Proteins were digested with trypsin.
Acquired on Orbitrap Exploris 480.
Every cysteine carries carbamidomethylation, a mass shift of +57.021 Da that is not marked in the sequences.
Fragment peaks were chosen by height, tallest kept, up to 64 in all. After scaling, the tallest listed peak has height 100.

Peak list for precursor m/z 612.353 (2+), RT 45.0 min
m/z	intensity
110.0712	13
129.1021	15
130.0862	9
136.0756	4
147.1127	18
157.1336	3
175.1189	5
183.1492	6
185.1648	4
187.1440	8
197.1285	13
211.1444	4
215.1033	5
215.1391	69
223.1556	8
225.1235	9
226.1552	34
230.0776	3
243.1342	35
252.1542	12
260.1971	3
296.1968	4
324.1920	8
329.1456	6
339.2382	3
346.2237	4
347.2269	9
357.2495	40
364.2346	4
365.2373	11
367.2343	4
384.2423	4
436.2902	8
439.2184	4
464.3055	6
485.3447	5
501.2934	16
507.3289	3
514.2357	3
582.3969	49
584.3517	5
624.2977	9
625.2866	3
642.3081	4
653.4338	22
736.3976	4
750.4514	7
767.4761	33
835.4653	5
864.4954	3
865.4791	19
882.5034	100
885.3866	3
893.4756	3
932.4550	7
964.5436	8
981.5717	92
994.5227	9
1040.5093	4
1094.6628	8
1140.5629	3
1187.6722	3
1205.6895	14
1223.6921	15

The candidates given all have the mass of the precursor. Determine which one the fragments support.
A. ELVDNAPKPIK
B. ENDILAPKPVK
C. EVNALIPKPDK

Answer: A

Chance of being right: 0.99
Explained peaks: y1-H2O at 129.1021, y1-NH3 at 130.0862, y1 at 147.1127, internal PI-CO at 183.1492, internal PI at 211.1444, internal VD at 215.1033, a2 at 215.1391, b2-H2O at 225.1235, internal PK at 226.1552, internal DN at 230.0776, b2 at 243.1342, y2 at 260.1971, b3-H2O at 324.1920, internal VDN at 329.1456, y3-H2O at 339.2382, y3 at 357.2495, y7++ at 384.2423, internal PKPI at 436.2902, b4-H2O at 439.2184, y4 at 485.3447, y5 at 582.3969, b6-H2O at 624.2977, b6-NH3 at 625.2866, b6 at 642.3081, y6 at 653.4338, y7-NH3 at 750.4514, y7 at 767.4761, y8-H2O at 864.4954, y8-NH3 at 865.4791, y8 at 882.5034, y9-NH3 at 964.5436, y9 at 981.5717, y10 at 1094.6628, precursor at 1223.6921